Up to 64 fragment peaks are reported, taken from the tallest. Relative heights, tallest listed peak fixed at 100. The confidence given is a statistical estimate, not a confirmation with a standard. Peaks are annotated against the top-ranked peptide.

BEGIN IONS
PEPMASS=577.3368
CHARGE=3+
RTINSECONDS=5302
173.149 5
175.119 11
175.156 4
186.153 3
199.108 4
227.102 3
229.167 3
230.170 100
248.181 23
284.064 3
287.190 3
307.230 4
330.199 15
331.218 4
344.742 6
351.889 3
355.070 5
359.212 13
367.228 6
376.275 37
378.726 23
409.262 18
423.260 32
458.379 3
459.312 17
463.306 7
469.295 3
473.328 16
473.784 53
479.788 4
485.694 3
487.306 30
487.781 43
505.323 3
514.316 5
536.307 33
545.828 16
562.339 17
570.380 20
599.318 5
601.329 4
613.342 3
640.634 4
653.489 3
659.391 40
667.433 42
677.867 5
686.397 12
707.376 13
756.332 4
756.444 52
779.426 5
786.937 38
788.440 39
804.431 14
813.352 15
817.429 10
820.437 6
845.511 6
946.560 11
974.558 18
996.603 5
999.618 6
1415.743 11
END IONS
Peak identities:
376.28: y1
505.32: y2
562.34: y3
659.39: y4
330.20: y4++
756.44: y5
378.73: y5++
686.40: y8++
359.21: b1
845.51: b3
423.26: b3++
974.56: b4
487.78: b4++
536.31: b5++
613.34: b7++
677.87: b8++
487.31: y2-H2O
331.22: a1
946.56: a4
230.17: whole tag
Call: (+229.16)-EK(+229.16)EEPPGEK(+229.16) (high)
PTMs: a TMT 6/10/11-plex tag on the N-terminus, a TMT 6/10/11-plex tag on K2 and a TMT 6/10/11-plex tag on K9; Molecular formula: C68[13C]12H131N14[15N]3O24; Calculated mass: 1728.9867 Da; Intensity explained: 51%; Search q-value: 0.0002; Protein: Mitochondrial inner membrane m-AAA protease component AFG3L2 (AFG3L2, Q9Y4W6)

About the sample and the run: Taxonomy: Homo sapiens. Recorded for this sample: material: lung tissue; clinical group: never-smoker lung adenocarcinoma without EGFR or ALK alteration; extract: tryptic peptides, high-pH reversed-phase fraction, global proteome; fraction: 21. The digesting enzyme was trypsin. The peptide ions were fragmented by HCD; the mass spectrometer was Q Exactive.